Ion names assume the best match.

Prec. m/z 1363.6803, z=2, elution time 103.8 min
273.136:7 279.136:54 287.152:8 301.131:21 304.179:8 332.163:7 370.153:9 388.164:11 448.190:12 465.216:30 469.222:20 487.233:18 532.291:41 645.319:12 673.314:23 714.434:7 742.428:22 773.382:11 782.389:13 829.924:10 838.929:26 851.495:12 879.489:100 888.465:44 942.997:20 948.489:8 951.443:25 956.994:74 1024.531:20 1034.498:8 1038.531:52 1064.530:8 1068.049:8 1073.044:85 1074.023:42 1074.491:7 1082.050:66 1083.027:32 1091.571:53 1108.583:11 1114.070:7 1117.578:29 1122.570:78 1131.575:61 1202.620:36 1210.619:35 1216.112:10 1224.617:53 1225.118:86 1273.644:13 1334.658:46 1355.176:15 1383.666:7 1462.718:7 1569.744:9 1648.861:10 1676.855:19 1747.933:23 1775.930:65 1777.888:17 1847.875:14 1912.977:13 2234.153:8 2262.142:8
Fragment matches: 879.49 [b7], 1225.12 [b20^2 13C], 1073.04 [b18-H2O^2], 1122.57 [b19-H2O^2], 956.99 [b16^2], 1082.05 [b18^2], 1775.93 [b15], 1131.58 [b19^2], 279.14 [y2], 1091.57 [b9], 1224.62 [b20^2], 1038.53 [b17^2], 1334.66 [b11], 888.47 [b15^2], 532.29 [b4], 465.22 [y3], 838.93 [b14^2], 951.44 [y7], 1747.93 [a15], 742.43 [b6], 301.13 [HY internal], 1676.86 [b14], 487.23 [VHYS internal], 1355.18 [parent-NH3^2], 1847.88 [y15], 1912.98 [b16], 782.39 [b13^2], 851.50 [a7], 773.38 [b13-H2O^2], 388.16 [HYS internal], 1216.11 [b20-NH3^2], 829.92 [b14-H2O^2], 1648.86 [a14], 370.15 [HYS-H2O internal], 2262.14 [b19], 948.49 [b16-NH3^2], 287.15 [b2-NH3], 2234.15 [a19], 304.18 [b2], 273.14 [HY-CO internal], 1462.72 [b12], 714.43 [a6]
Ranked matches:
#1 FRVEPLHPDQDQTLVHYSVWPY - 99%
Molecular formula: C128H180N32O35
Mass error: +6.3 ppm
Intensity explained: 78%
Backbone bonds with an ion: 15 of 21
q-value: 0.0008
Cleavage: one end was not made by the enzyme
Residues whose order the peaks leave open: F1-R2, V3-E4, P5-L6, P8-D9, Q10-D11, P21-Y22

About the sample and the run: Source species: Bombyx mori. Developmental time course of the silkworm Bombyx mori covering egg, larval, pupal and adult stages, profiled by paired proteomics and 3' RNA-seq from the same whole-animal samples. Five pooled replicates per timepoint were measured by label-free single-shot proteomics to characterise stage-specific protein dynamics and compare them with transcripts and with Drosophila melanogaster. Recorded for this sample: material: whole animal; time: egg, freshly laid (white); stage: egg. Digestion of the proteins employed trypsin. Peptides were fragmented with HCD and the spectra were recorded on Orbitrap Exploris 480.